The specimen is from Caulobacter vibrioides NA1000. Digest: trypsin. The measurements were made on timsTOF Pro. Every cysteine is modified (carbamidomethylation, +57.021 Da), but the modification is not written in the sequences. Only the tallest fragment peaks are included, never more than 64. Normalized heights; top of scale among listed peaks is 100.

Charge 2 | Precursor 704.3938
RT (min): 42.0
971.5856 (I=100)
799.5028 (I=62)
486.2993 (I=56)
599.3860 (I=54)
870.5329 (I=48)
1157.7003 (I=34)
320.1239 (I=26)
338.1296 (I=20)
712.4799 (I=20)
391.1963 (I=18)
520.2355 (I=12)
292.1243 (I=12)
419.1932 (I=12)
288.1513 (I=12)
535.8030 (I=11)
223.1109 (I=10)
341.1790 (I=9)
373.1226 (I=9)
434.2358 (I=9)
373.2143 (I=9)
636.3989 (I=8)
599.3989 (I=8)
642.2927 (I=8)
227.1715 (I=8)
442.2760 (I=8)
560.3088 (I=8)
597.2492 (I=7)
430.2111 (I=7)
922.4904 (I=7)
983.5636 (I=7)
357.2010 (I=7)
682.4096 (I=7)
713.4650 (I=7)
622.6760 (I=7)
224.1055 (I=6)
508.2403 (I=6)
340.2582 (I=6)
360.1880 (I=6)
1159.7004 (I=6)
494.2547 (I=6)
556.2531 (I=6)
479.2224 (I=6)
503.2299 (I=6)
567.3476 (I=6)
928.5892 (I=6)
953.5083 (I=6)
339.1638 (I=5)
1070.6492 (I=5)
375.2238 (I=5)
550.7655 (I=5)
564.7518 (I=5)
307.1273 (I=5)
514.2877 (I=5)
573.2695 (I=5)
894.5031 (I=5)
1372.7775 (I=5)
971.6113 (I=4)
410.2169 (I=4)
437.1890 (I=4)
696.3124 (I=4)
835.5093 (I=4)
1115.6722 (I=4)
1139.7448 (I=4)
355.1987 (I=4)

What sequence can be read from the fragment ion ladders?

For precursor m/z 704.3938 and charge 2+: neutral mass 1406.773 Da.

y-ion series, C-terminus onward, starting at 19.018 (water plus a proton):
y 373.2143: +354.1965 = an unassigned stretch
y 486.2993: +113.0850 = L/I
y 599.3860: +113.0867 = L/I
y 712.4799: +113.0939 = L/I
y 799.5028: +87.0229 = S
y 870.5329: +71.0301 = A
y 971.5856: +101.0527 = T
y 1070.6492: +99.0636 = V
y 1157.7003: +87.0511 = S
Last y ion to whole peptide (MH+): 250.08 = possibly S + Y (order not shown)

Reading from the N-terminal end, the b series starts at a proton (1.007):
b 338.1296: +337.1223 = an unassigned stretch
b 696.3124: +358.1828 = an unassigned stretch
b 922.4904: +226.1780 = possibly L/I + L/I

Result: {250.08}SVTASLLL{354.1965}, incomplete where a mass is shown. L = Leu or Ile.

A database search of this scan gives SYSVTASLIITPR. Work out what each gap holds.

SY weighs 250.095, for the gap of 250.08.
TPR weighs 354.202, for the gap of 354.1965.
Whole peptide: calculated 1406.777 Da, measured 1406.773.

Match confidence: 99%
What each peak is: 223.1109 a2; 288.1513 internal SVT; 320.1239 b3-H2O; 338.1296 b3; 340.2582 internal LII; 373.2143 y3; 419.1932 b4-H2O; 486.2993 y4; 520.2355 b5-H2O; 599.3860 y5; 696.3124 b7; 712.4799 y6; 799.5028 y7; 870.5329 y8; 922.4904 b9; 971.5856 y9; 1070.6492 y10; 1157.7003 y11